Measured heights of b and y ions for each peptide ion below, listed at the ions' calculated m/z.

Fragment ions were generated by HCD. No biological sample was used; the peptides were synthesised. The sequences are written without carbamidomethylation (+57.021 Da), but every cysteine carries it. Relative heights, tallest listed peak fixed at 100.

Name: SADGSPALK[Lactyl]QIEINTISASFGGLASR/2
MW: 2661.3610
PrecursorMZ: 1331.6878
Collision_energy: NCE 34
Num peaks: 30
159.08 6 b2
175.12 20 y1
262.15 15 y2
274.10 8 b3
331.12 4 b4
333.19 19 y3
418.16 10 b5
446.27 7 y4
503.29 13 y5
560.32 35 y6
586.25 17 b7
697.38 3 y14^2
699.33 14 b8
707.38 29 y7
794.42 47 y8
865.45 31 y9
899.45 13 b9
952.48 100 y10
1027.51 9 b10
1065.57 28 y11
1140.59 5 b11
1166.62 31 y12
1166.63 31 y22^2
1252.65 4 y24^2
1280.66 77 y13
1393.74 46 y14
1522.79 66 y15
1635.87 39 y16
1763.93 32 y17
1964.04 15 y18

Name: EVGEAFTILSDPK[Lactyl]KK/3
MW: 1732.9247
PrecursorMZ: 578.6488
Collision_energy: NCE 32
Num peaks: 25
147.11 54 y1
229.12 27 b2
275.21 7 y2
286.14 7 b3
286.69 11 y4^2
387.72 6 y6^2
444.26 34 y7^2
475.32 1 y3
486.22 5 b5
500.81 7 y8^2
551.33 60 y9^2
572.38 100 y4
624.86 28 y10^2
660.38 80 y11^2
687.40 23 y5
724.90 6 y12^2
730.37 15 b13^2
734.34 1 b7
753.41 63 y13^2
774.44 98 y6
887.52 86 y7
1000.60 27 y8
1101.65 17 y9
1248.72 1 y10
1319.76 5 y11

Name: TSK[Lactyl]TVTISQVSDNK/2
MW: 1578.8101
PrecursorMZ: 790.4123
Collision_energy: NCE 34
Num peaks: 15
147.11 13 y1
189.09 5 b2
261.16 32 y2
376.18 15 y3
389.20 39 b3
463.21 52 y4
490.25 22 b4
562.28 29 y5
690.34 8 y6
777.37 74 y7
890.46 42 y8
991.51 100 y9
1090.57 58 y10
1191.62 70 y11
1391.74 8 y12